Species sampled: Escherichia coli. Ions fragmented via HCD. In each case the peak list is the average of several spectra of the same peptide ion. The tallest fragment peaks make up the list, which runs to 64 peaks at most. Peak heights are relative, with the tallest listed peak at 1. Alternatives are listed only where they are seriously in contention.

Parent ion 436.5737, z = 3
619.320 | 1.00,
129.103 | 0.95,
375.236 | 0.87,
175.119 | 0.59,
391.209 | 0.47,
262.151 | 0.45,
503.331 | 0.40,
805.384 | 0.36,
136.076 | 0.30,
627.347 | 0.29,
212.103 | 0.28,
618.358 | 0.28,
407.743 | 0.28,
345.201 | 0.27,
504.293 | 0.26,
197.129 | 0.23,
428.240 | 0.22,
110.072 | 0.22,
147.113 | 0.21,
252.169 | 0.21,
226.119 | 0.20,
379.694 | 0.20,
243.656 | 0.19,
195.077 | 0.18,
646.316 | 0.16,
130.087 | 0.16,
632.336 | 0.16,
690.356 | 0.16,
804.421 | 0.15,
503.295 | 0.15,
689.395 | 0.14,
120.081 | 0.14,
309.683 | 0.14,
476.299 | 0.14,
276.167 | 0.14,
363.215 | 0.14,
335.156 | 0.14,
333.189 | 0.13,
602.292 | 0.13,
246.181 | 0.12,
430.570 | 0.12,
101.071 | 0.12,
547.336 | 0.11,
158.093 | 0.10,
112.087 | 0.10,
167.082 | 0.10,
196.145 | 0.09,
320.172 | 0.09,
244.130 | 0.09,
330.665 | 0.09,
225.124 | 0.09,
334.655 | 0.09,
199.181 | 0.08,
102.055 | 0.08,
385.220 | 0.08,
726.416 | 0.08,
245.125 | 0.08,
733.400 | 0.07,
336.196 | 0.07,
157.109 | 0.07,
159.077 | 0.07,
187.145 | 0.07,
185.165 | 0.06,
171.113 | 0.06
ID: RYAIDADKISR (99%)
Modified residues: none
Molecular formula: C56H94N18O18
Bond coverage: 9 of 10
Peak labels: immonium R-NH3 at 112.087, immonium Y at 136.076, y1-H2O at 157.109, y1-NH3 at 158.093, y1 at 175.119, y4-NH3^2 at 243.656, internal DK at 244.130, y2-NH3 at 245.125, y4^2 at 252.169, y2 at 262.151, y5^2 at 309.683, b2 at 320.172, y6-H2O^2 at 336.196, y6^2 at 345.201, a3 at 363.215, y3 at 375.236, b3 at 391.209, parent-H2O^3 at 430.570, a4 at 476.299, y4 at 503.331, b4 at 504.293, b5-NH3 at 602.292, y5 at 618.358, b5 at 619.320, y6 at 689.395, b6 at 690.356, y7 at 804.421, b7 at 805.384